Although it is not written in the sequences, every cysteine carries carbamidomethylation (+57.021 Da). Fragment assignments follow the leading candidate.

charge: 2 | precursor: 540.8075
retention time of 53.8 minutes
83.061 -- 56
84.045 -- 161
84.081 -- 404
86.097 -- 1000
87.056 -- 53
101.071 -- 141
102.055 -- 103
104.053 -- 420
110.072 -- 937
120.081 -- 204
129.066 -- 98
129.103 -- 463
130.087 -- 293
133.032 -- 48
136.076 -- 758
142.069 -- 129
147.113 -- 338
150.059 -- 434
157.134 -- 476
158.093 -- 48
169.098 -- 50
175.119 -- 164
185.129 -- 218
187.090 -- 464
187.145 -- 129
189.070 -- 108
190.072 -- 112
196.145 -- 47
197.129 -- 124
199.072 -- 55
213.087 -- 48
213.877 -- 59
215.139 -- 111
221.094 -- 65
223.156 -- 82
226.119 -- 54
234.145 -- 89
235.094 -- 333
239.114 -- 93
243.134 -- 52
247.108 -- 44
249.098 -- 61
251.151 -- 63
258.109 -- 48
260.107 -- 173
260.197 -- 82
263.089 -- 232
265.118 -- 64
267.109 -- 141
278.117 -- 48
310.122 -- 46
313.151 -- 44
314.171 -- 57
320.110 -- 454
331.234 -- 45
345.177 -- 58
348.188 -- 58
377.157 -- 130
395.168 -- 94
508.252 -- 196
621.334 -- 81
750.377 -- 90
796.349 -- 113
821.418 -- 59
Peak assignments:
84.045,immonium E-H2O
84.081,immonium K-NH3
86.097,immonium L/I
101.071,immonium Q
102.055,immonium E
110.072,immonium H
129.103,y1-H2O
130.087,y1-NH3
147.113,y1
239.114,a2
249.098,b2-H2O
260.197,y2
267.109,b2
314.171,int(IEA)
331.234,y3
377.157,b3-H2O
395.168,b3
508.252,b4
621.334,b5
750.377,b6
821.418,b7
Sequences that fit:
1) HEQIIEAIK, firm
Formula: C48H81N13O15
Cleavages seen: 7 of 8
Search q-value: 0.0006
Neutral mass: 1079.600 Da
Peptide ends: one end was not made by the enzyme
Residues whose order the peaks leave open: H1-E2

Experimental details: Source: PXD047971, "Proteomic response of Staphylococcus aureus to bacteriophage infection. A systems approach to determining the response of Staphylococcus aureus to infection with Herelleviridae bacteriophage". Origin (species): Staphylococcus aureus. The sample: strain: SA191REV (sequence type 239); material: cells; medium: LB. Enzymatic digestion was performed using trypsin. What were the spectra measured on? Q Exactive HF.